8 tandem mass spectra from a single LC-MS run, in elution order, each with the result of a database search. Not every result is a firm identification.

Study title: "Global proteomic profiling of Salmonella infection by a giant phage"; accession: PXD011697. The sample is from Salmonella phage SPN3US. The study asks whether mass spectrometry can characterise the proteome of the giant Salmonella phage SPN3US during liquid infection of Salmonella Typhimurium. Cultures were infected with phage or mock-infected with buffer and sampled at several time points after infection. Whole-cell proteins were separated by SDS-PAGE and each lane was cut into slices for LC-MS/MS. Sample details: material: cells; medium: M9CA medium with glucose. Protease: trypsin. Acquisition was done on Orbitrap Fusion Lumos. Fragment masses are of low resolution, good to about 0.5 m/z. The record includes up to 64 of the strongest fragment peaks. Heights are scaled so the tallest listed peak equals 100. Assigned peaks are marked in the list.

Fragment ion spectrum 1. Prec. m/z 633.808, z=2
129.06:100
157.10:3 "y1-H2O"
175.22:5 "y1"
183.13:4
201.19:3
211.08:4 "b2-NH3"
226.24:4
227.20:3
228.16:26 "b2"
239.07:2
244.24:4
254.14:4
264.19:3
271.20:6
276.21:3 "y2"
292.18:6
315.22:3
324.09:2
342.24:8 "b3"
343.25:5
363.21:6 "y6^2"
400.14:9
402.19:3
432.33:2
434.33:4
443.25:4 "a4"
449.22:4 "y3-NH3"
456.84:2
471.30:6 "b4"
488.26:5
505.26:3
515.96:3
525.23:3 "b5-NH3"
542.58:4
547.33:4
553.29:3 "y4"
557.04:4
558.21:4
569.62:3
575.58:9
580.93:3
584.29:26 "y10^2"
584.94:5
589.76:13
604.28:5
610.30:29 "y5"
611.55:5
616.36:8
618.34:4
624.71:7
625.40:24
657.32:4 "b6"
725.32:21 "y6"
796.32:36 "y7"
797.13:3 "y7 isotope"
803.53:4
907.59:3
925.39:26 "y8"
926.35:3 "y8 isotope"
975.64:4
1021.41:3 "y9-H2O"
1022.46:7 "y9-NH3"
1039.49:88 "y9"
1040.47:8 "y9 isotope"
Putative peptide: VKNEADGSW[+3.9949]TR
Chance of being right: 90%

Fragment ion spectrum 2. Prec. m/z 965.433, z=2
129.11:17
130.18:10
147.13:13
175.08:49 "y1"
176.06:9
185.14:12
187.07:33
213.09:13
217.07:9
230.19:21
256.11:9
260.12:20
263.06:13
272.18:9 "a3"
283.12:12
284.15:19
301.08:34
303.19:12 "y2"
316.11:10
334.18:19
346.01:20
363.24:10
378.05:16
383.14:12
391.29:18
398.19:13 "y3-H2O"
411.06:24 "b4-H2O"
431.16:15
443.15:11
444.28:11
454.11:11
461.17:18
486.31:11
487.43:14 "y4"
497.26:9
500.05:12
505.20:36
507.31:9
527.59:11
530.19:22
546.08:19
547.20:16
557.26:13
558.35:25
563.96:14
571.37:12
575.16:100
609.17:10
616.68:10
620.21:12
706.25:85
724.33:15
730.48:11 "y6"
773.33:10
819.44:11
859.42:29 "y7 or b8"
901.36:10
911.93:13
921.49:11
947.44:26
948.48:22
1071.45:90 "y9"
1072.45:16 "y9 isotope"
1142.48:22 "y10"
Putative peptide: ELGEM[+15.9949]DD[-18.0106]APDENEALKR
Chance of being right: 70%
Next best: ELGEM[+15.9949]D[-18.0106]DAPDENEALKR (15%); none of these (15%)
The fragments leave the site open.

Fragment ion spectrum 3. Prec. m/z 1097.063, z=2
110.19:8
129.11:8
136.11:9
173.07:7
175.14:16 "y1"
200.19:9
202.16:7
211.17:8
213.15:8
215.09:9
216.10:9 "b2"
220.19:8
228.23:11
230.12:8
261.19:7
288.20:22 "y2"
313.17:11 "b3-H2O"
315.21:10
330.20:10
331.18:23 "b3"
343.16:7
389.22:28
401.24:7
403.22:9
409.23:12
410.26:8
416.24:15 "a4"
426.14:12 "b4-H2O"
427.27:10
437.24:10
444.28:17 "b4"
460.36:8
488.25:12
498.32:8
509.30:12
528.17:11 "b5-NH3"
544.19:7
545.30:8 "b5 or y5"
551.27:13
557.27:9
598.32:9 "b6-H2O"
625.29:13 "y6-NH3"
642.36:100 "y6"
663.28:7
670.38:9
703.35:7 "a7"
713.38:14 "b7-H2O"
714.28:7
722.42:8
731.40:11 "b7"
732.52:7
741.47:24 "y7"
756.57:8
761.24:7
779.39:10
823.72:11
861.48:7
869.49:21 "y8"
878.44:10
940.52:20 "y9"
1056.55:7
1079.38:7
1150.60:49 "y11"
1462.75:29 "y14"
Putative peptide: TNN[+0.9840]LTADPTNPLAQVPAGEIR
Chance of being right: 70%
Next best: TN[+0.9840]NLTADPTNPLAQVPAGEIR (25%)
The fragments leave the site open.

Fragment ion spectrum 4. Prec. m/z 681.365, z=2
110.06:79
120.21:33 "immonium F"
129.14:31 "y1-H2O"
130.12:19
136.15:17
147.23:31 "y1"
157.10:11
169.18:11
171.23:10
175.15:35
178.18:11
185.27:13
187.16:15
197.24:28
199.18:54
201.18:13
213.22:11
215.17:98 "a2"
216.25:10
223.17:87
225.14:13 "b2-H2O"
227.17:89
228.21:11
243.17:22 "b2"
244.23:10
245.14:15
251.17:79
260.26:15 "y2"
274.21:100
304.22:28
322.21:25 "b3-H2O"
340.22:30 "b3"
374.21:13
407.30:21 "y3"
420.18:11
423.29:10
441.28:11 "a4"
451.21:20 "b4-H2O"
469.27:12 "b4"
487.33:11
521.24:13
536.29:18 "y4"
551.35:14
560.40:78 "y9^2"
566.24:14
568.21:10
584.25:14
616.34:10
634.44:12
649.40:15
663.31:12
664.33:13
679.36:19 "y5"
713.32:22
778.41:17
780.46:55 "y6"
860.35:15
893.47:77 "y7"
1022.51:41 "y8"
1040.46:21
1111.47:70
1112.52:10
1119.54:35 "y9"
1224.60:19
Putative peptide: ELPELTE[+14.0157]EFIK
Chance of being right: 85%
Next best: none of these (15%)

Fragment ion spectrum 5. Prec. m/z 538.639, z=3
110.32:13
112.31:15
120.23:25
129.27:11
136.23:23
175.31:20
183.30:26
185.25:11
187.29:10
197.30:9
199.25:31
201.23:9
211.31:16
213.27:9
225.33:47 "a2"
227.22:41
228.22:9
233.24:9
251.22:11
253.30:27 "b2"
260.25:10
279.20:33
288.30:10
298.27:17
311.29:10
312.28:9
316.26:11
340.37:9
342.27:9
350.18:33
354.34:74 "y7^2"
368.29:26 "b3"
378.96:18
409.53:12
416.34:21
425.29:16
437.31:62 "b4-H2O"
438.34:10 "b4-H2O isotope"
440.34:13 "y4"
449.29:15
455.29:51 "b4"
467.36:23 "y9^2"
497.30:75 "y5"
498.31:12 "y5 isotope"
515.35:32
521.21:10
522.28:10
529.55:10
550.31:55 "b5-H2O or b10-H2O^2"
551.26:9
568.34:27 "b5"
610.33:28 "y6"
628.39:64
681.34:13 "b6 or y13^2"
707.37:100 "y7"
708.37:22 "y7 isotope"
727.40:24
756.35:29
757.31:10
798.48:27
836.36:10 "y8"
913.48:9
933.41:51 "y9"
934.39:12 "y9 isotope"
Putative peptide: [+26.0157]-LIDSIIPEPLGGAHR
Chance of being right: 85%
Next best: none of these (15%)

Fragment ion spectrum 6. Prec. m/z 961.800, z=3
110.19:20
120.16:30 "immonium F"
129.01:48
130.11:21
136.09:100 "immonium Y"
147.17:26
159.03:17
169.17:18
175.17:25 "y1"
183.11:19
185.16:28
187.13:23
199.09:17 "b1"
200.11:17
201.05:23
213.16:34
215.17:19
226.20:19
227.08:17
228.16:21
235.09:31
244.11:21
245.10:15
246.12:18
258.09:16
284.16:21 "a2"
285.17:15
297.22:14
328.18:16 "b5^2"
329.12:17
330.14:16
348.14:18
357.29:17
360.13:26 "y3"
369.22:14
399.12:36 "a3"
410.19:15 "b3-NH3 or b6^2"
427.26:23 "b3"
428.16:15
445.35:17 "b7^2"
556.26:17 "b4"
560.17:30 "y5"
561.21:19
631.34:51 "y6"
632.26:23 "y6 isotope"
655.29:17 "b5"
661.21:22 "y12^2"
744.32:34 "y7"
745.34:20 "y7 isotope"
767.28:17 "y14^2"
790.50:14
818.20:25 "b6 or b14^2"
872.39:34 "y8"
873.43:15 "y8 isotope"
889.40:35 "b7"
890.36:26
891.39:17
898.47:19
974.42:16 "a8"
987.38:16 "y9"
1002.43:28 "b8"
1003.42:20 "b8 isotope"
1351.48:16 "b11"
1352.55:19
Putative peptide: [+42.0106]-RLDEVYALYADPDADFDKLAAEQGR
Chance of being right: 85%
Next best: none of these (15%)

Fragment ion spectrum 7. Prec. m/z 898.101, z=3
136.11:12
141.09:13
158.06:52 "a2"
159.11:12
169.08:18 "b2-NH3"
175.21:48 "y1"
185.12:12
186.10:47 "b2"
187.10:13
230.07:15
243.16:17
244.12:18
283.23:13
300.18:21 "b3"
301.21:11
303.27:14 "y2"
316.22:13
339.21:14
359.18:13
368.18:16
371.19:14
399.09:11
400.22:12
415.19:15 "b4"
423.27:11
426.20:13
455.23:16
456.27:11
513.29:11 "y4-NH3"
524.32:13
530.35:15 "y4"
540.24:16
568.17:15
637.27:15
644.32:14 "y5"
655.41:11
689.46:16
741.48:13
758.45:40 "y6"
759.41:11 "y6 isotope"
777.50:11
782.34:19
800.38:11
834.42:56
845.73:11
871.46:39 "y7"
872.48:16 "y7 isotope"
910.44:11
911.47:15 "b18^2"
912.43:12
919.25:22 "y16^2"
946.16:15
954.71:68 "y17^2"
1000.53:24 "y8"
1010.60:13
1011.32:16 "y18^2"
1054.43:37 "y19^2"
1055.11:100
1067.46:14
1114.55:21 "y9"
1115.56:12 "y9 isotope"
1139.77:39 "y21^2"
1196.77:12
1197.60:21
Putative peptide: NANDGISIAQTTEGALNEINNNLQR with a sodium ion in place of a proton (+21.982 Da) (unlocalised)
Chance of being right: 90%

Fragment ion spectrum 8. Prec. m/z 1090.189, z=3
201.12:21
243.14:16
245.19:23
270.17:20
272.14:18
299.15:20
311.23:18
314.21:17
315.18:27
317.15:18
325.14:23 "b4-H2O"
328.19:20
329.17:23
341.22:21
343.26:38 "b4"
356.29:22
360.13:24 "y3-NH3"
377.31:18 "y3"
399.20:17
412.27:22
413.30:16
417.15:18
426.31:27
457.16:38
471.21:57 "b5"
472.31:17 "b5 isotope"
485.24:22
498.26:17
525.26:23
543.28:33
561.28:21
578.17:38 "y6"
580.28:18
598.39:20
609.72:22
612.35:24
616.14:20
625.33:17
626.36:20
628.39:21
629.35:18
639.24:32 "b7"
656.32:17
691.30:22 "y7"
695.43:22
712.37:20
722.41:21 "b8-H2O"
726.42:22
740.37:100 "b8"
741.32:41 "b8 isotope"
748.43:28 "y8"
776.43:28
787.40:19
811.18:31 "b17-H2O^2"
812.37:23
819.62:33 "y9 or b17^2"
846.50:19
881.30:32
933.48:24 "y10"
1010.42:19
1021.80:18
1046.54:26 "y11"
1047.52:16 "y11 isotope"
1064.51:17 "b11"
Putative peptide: AAGE[+14.0157]QPATPQVTAEDASASLAELLNAGLGGSDNE
Chance of being right: 35%
Next best: none of these (65%)